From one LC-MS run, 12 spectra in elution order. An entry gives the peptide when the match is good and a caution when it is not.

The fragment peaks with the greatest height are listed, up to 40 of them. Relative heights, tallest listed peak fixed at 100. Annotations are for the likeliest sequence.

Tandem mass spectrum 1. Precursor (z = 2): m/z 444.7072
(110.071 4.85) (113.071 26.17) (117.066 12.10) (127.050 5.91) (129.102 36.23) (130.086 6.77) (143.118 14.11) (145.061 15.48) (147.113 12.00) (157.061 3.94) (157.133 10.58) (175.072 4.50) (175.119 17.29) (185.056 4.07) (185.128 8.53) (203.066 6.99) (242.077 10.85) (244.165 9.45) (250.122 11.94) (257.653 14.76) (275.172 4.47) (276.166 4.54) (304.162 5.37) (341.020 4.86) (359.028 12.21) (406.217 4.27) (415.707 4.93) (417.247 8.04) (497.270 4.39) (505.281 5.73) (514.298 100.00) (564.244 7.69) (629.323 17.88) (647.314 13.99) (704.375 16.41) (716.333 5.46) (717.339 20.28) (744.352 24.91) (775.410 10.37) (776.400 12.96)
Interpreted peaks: [(117.066, "a2"), (127.050, "b2-H2O"), (145.061, "b2"), (175.072, "int(SD-CO)"), (175.119, "y1"), (185.056, "int(SD-H2O)"), (203.066, "int(SD)"), (242.077, "b3-H2O"), (257.653, "y4(2+)"), (304.162, "y2"), (417.247, "y3"), (497.270, "y4-NH3"), (514.298, "y4"), (629.323, "y5"), (744.352, "y6")]
Rank 1: GSDDPLER [very strong, 99%]
PTMs: none; Bonds covered: 6 of 7; Residues the ladder does not order: G1-S2
Probable co-eluting peptide: LAAQVMAGK, charge 2, m/z 444.75; its peaks: y1 147.113, b2 185.128, y3 275.172, y5 505.281, y7 704.375, y8 775.410

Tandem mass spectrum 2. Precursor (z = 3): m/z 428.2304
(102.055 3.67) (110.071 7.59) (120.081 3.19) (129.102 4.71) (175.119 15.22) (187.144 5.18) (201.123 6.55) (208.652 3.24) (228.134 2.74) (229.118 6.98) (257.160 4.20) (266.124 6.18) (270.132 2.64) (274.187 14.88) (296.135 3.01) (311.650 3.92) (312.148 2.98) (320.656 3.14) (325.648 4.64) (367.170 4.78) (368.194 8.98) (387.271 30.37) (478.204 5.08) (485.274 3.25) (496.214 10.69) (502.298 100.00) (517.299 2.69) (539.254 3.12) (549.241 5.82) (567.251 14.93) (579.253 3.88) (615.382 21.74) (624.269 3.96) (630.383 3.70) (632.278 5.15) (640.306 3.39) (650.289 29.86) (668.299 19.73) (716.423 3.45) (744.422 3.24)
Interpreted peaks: [(102.055, "imm. E"), (110.071, "imm. H"), (175.119, "y1"), (201.123, "int(ID-CO)"), (229.118, "int(ID)"), (257.160, "y2-NH3"), (266.124, "b3"), (274.187, "y2"), (296.135, "int(GHT)"), (325.648, "b7-H2O(2+)"), (367.170, "b4"), (387.271, "y3"), (478.204, "b5-H2O"), (485.274, "y4-NH3"), (496.214, "b5"), (502.298, "y4"), (539.254, "a6"), (549.241, "b6-H2O"), (567.251, "b6"), (615.382, "y5"), (640.306, "a7"), (650.289, "b7-H2O"), (668.299, "b7"), (716.423, "y6")]
Rank 1: AGHTEATIDLVR [very strong, 99%]
PTMs: none; Bonds covered: 9 of 11; Residues the ladder does not order: A1-H3

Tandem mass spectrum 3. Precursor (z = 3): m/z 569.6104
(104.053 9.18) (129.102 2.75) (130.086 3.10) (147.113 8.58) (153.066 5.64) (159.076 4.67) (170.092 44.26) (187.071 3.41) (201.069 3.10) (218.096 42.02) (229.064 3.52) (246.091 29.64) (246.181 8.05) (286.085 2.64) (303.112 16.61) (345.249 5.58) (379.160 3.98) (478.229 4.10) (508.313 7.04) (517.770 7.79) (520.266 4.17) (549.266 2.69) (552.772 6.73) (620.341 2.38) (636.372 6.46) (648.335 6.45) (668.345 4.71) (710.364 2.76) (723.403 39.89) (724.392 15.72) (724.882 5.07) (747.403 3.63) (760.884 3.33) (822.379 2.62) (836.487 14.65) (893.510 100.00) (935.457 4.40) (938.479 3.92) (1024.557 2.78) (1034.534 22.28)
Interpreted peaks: [(104.053, "imm. M"), (159.076, "a2"), (187.071, "b2"), (517.770, "y9(2+)"), (668.345, "y12(2+)"), (760.884, "y14(2+)"), (822.379, "y7"), (935.457, "y8"), (1034.534, "y9")]
Rank 1: GEGQGMLVLDKDMSAR [strong, 90%]
PTMs: none; Bonds covered: 5 of 15; Residues the ladder does not order: G1-E2, G3-Q4, G5-L7, D10-R16
Probable co-eluting peptide: NMGLSQYVVK, charge 2, m/z 569.80; its peaks: y1 147.113, b2 246.091, y2 246.181, b3 303.112, y3 345.249, y4 508.313, y5 636.372, y6 723.403, y7 836.487, y8 893.510, y9 1024.557

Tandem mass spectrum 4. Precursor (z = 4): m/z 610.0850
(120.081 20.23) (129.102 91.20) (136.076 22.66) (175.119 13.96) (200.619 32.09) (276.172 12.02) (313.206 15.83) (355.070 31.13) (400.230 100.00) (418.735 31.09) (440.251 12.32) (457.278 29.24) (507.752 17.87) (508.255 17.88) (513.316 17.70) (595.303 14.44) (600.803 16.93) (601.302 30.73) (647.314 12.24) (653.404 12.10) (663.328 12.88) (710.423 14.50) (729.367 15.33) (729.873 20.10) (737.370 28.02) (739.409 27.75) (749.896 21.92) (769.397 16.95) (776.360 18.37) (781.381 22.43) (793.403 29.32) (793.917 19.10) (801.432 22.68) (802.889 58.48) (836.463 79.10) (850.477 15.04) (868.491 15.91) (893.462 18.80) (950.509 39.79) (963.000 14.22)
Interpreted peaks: [(120.081, "imm. F"), (175.119, "y1"), (200.619, "y4(2+)"), (276.172, "int(FK)"), (400.230, "y4"), (418.735, "y8(2+)"), (440.251, "b4-NH3"), (457.278, "b4"), (513.316, "y5"), (653.404, "b6"), (710.423, "b7"), (739.409, "y7"), (749.896, "y14(2+)"), (801.432, "b16(2+)"), (836.463, "y8"), (850.477, "b9-H2O"), (868.491, "b9"), (950.509, "y9"), (963.000, "b19(2+)")]
Rank 1: KLSQPVGASAGCIFKNPPEIPAGR [strong, 90%]
PTMs: none; Bonds covered: 11 of 23; Residues the ladder does not order: K1-Q4, P5-V6, A8-S9, G11-K15, P18-E19, P21-G23

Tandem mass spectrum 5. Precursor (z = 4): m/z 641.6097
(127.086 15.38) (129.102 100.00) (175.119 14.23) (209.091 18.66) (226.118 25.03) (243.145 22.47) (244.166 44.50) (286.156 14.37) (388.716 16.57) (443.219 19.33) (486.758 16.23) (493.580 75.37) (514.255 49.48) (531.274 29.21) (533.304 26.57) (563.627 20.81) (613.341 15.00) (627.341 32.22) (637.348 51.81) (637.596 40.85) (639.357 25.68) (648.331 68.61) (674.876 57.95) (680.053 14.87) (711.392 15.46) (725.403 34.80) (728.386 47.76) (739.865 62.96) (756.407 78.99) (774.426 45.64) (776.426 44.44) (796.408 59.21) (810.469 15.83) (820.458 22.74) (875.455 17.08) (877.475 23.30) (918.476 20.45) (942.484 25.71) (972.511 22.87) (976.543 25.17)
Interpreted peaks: [(175.119, "y1"), (226.118, "b2-NH3"), (243.145, "b2"), (388.716, "y7(2+)"), (533.304, "y5"), (637.348, "parent-NH3(4+)"), (637.596, "parent-NH3(4+) M+1"), (639.357, "y12(2+)"), (648.331, "y6"), (674.876, "y13(2+)"), (711.392, "b6"), (725.403, "y20(3+)"), (756.407, "y14(2+)"), (774.426, "y21(3+)"), (776.426, "y7"), (810.469, "b7"), (820.458, "y15(2+)"), (877.475, "y16(2+)"), (976.543, "y9")]
Rank 1: NKFHALVNKYASTLSIKDSLSAR [strong, 90%]
PTMs: none; Bonds covered: 13 of 22; Residues the ladder does not order: N1-K2, H4-L6, S12-L14, S15-I16, S19-A22
Probable co-eluting peptide: RWTGGGIVDHRQDIPFTLAMHR, charge 4, m/z 641.58; its peaks: y3 443.219, y4 514.255, y5 627.341, b7 728.386, y7 875.455, b9 942.484, y8 972.511

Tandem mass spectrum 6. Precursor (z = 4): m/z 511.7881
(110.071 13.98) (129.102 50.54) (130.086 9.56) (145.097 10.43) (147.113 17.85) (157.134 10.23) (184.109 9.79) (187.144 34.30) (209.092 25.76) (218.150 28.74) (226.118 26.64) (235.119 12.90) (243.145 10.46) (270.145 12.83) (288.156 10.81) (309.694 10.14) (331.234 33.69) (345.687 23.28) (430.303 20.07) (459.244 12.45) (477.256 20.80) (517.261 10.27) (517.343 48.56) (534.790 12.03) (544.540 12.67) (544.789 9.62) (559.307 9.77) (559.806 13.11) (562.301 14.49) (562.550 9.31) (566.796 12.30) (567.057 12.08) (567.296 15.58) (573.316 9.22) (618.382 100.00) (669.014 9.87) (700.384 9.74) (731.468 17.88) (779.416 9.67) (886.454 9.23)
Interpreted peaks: [(110.071, "imm. H"), (187.144, "a2"), (459.244, "y3"), (517.261, "y8(2+)"), (566.796, "y9(2+)"), (567.296, "y9(2+) M+1"), (700.384, "y5"), (886.454, "y7")]
Rank 1: TLKGKVDAVVFGEQLHRF [strong, 90%]
PTMs: none; Bonds covered: 5 of 17; Residues the ladder does not order: T1-V9, G12-E13, Q14-L15, H16-F18

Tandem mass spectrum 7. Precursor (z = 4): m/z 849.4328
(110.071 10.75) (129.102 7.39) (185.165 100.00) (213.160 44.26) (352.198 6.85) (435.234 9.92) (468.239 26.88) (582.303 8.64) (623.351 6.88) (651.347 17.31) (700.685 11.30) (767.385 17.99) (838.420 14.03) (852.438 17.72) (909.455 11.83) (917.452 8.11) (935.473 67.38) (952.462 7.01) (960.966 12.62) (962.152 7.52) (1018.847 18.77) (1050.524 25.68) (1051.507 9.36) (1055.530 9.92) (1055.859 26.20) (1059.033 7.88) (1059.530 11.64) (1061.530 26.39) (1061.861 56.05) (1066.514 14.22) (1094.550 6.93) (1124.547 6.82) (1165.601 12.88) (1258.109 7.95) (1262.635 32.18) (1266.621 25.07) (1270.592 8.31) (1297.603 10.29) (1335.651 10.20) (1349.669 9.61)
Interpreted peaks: [(110.071, "imm. H"), (185.165, "a2"), (213.160, "b2"), (352.198, "int(TLH)"), (435.234, "y3"), (468.239, "y8(2+)"), (582.303, "y4"), (767.385, "y6"), (838.420, "y7"), (935.473, "y8"), (1061.530, "y27(3+)"), (1061.861, "y27(3+) M+1"), (1066.514, "y9"), (1094.550, "y28(3+)"), (1258.109, "y21-NH3(2+)"), (1262.635, "y11"), (1266.621, "y21(2+)"), (1349.669, "y12")]
Rank 1: LVEGITLHPIYNKWDEHSPVMPAGQFPYR [strong, 90%]
PTMs: none; Bonds covered: 11 of 28; Residues the ladder does not order: E3-H8, P9-H17, P19-V20, G24-Q25, P27-R29

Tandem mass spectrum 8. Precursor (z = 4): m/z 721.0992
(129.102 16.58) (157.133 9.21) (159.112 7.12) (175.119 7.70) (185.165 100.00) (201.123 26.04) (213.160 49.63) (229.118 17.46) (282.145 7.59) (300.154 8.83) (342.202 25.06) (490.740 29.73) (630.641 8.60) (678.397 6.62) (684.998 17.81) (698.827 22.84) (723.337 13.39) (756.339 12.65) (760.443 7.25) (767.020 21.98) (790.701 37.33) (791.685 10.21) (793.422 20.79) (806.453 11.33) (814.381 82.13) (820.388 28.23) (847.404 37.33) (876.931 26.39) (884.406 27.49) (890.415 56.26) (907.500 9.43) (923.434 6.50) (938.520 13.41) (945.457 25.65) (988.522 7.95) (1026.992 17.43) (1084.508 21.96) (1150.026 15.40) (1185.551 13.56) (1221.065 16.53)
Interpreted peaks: [(175.119, "y1"), (185.165, "a2"), (201.123, "int(VE-CO)"), (213.160, "b2"), (229.118, "int(VE)"), (282.145, "int(EVA-H2O)"), (300.154, "int(EVA)"), (342.202, "b3"), (490.740, "y8(2+)"), (630.641, "y16(3+)"), (684.998, "y17(3+)"), (698.827, "y12(2+)"), (723.337, "y18(3+)"), (756.339, "y13(2+)"), (767.020, "y19(3+)"), (790.701, "y20(3+)"), (814.381, "y21(3+)"), (820.388, "y14(2+)"), (847.404, "y22(3+)"), (876.931, "y15(2+)"), (890.415, "y23(3+)"), (923.434, "y24(3+)"), (945.457, "y16(2+)"), (1026.992, "y17(2+)"), (1084.508, "y18(2+)"), (1150.026, "y19(2+)"), (1185.551, "y20(2+)"), (1221.065, "y21(2+)")]
Rank 1: LVEVAAMDYHLKDMGIDMAGEFNRR [very strong, 99%]
PTMs: none; Bonds covered: 15 of 24; Residues the ladder does not order: M14-D17, M18-R24

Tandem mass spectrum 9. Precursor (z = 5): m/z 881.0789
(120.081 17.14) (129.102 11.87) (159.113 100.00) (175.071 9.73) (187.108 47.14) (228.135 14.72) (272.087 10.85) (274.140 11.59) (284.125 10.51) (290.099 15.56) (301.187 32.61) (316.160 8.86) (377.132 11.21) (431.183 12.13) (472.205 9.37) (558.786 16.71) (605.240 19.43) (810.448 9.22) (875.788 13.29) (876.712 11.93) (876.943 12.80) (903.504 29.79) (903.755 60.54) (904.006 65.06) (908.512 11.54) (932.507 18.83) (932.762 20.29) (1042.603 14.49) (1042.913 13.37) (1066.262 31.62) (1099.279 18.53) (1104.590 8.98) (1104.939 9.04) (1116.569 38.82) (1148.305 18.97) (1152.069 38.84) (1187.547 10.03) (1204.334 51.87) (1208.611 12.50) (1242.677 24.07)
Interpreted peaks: [(120.081, "imm. F"), (129.102, "y1-H2O"), (159.113, "a2"), (175.071, "int(SS)"), (187.108, "b2"), (272.087, "int(SSD-H2O)"), (274.140, "b3"), (284.125, "int(DPA)"), (290.099, "int(SSD)"), (301.187, "y3"), (377.132, "int(SSDS)"), (1066.262, "y28(3+)"), (1099.279, "y29(3+)"), (1148.305, "y30(3+)"), (1204.334, "y32(3+)"), (1242.677, "y33(3+)")]
Rank 1: SVSSDSLDPAFVAEEQEIAKQQLIQEGKPEHLLEKILPGK [weak, 60%]

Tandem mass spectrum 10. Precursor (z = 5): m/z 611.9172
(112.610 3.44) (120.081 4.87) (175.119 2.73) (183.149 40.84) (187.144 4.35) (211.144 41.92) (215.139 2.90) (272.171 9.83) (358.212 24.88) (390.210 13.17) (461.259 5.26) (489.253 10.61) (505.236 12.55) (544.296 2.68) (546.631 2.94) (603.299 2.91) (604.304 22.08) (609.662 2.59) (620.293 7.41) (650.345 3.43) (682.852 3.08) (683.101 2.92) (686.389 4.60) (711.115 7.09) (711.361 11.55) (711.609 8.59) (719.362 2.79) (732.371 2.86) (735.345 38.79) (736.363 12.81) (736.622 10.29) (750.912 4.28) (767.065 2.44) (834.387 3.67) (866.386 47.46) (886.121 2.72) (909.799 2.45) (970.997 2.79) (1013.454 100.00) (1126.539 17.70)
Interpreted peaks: [(175.119, "y1"), (187.144, "a2"), (215.139, "b2"), (358.212, "y9(3+)"), (546.631, "y13(3+)"), (686.389, "y11(2+)"), (750.912, "y12(2+)"), (767.065, "y19(3+)"), (834.387, "b15-NH3(2+)"), (886.121, "y22(3+)"), (909.799, "y23(3+)"), (970.997, "y16(2+)")]
Rank 1: LTNADLEKMVDTSHEWIIERTGIVER [strong, 90%]
PTMs: none; Bonds covered: 10 of 25; Residues the ladder does not order: L1-T2, D5-E7, K8-V10, D11-S13, W16-I17, I18-E25

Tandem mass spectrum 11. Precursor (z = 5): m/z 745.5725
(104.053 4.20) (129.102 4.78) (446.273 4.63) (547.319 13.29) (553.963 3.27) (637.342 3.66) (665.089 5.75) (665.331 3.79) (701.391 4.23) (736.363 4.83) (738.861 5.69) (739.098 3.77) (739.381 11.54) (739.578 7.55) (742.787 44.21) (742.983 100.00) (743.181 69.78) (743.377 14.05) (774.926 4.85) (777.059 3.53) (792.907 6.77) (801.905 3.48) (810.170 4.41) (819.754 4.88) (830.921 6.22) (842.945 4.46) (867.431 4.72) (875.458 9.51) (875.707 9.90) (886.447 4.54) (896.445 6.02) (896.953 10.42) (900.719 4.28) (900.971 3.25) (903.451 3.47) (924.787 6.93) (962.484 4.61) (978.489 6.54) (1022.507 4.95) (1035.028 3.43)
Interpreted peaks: [(104.053, "imm. M"), (129.102, "y1-H2O"), (736.363, "b14-H2O(2+)"), (792.907, "b15-H2O(2+)"), (801.905, "b15(2+)"), (830.921, "y14(2+)"), (867.431, "b16(2+)"), (896.445, "y15(2+)"), (896.953, "y15(2+) M+1")]
Rank 1: GNRENWPGAAHLVSIMAQMDDNIARQVVEDMKK [weak, 60%]

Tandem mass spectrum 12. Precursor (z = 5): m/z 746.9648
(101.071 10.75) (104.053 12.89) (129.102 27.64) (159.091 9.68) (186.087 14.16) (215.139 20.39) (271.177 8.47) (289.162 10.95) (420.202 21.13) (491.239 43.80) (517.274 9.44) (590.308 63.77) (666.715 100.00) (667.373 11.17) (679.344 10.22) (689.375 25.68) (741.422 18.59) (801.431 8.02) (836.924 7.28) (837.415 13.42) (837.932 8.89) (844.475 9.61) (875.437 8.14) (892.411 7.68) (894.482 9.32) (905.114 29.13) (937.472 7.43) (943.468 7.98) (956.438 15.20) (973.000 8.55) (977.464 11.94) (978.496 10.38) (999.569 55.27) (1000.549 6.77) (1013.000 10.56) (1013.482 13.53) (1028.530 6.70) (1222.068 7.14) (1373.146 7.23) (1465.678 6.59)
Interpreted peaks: [(101.071, "imm. Q"), (104.053, "imm. M"), (159.091, "imm. W"), (186.087, "b3"), (289.162, "y3"), (420.202, "y4"), (491.239, "y5"), (590.308, "y6"), (689.375, "y7"), (905.114, "y24(3+)")]
Rank 1: GGALGMTMWLPSDDKMHQLRSEMLDQLVVAMGGR [weak, 60%]

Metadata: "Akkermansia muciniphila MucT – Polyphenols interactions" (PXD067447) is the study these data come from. Sample source (organism): Akkermansia muciniphila ATCC BAA-835. The study examines how the gut bacterium Akkermansia muciniphila MucT adapts at the proteome level to dietary proanthocyanidins, with attention to iron acquisition and xenosiderophore uptake. Cultures were grown in basal medium with cranberry PACs, grape skin PACs, urolithin A or a vehicle control, in triplicate, and harvested after 12 and 21 hours. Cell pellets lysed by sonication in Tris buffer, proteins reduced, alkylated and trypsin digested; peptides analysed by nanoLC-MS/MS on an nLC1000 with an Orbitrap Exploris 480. Experimental condition: strain: MucT (ATCC BAA-835); material: cells; medium: basal medium; treatment: vehicle control; time: 12 h. Protein cleavage by trypsin. MS/MS on Orbitrap Exploris 480, fragmentation by HCD.